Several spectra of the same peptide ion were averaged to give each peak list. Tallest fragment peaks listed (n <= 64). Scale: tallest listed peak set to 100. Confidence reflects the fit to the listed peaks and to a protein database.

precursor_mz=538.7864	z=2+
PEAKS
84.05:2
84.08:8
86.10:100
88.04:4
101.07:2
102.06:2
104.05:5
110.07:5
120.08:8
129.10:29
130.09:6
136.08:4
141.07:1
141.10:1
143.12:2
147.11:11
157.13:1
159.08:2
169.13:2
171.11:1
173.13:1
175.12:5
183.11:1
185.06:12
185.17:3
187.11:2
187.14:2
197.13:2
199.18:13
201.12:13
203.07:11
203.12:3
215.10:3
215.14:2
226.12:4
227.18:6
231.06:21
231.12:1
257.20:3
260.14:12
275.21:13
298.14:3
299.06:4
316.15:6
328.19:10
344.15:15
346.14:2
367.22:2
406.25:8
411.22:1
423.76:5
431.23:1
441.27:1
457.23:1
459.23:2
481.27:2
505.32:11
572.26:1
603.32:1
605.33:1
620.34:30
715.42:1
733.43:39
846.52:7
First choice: DDIIDVMKK
Confidence: secure
Modifications: none
Explained intensity: 82%
Cleavages seen: 8 of 8
Protein: DNA-directed RNA polymerase subunit beta (rpoB, P0A8V2)
Organism: Escherichia coli
Residues whose order the peaks leave open: none
Labelled peaks: {"147.11": "y(1)", "275.21": "y(2)", "406.25": "y(3)", "505.32": "y(4)", "620.34": "y(5)", "733.43": "y(6)", "367.22": "y(6)^2", "846.52": "y(7)", "423.76": "y(7)^2", "481.27": "y(8)^2", "231.06": "b(2)", "344.15": "b(3)", "457.23": "b(4)", "572.26": "b(5)", "129.10": "y(1)-H2O", "130.09": "y(1)-NH3", "257.20": "y(2)-H2O", "603.32": "y(5)-NH3", "715.42": "y(6)-H2O", "88.04": "a(1)", "203.07": "a(2)", "316.15": "a(3)", "187.11": "DV-CO internal", "199.18": "II-CO internal", "203.12": "VM-CO internal", "215.10": "DV internal", "227.18": "II internal", "231.12": "VM internal", "260.14": "MK internal", "328.19": "IDV internal", "346.14": "DVM internal", "441.27": "IIDV internal", "459.23": "IDVM internal", "84.08": "Imm-K-NH3", "86.10": "Imm-L/I", "104.05": "Imm-M"}

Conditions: The sample analysed here came from Escherichia coli. Tandem mass spectra were obtained by HCD.